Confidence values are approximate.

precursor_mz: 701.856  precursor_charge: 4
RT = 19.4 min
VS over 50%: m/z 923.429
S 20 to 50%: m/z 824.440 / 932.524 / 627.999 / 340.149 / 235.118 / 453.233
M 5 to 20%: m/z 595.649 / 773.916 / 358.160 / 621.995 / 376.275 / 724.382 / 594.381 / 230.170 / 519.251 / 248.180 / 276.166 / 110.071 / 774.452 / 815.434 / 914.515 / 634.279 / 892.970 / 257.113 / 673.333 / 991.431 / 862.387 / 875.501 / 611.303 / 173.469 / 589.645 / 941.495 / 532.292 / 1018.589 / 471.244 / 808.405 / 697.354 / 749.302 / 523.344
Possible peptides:
  (tmt)-GTGSFEDPHTVK(tmt)VELN(deam)DGGETR (99%)
Formula: C114[13C]8H192N30[15N]2O43
Theoretical neutral mass: 2803.4030 Da
Annotation: y2 = 276.166, y5 = 519.251, y6 = 634.279, y7 = 749.302, y8 = 862.387, y9 = 991.431, y11(2+) = 724.382, y12(2+) = 773.916, y13(2+) = 824.440, y14(2+) = 892.970, y14(3+) = 595.649, y15(2+) = 941.495, y15(3+) = 627.999, b4 = 532.292, b6 = 808.405, b7 = 923.429, y13-18(2+) = 815.434, p-18(4+) = 697.354, internal PH = 235.118, internal ELN(deam)-18 = 340.149, internal ELN(deam) = 358.160, imm. H = 110.071, intact tag = 230.170

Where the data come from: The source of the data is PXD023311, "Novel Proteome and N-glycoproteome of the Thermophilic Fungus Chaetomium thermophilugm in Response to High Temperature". The specimen is from Thermochaetoides thermophila. Sample conditions: strain: CGMCC 3.17990; material: mycelium; medium: CCM medium; time: 3 days growth; temperature: 30, 50 and 55 °C mixed in one TMT set; fraction: 3. Cleaved with trypsin. Spectra were recorded on Q Exactive Plus using HCD fragmentation.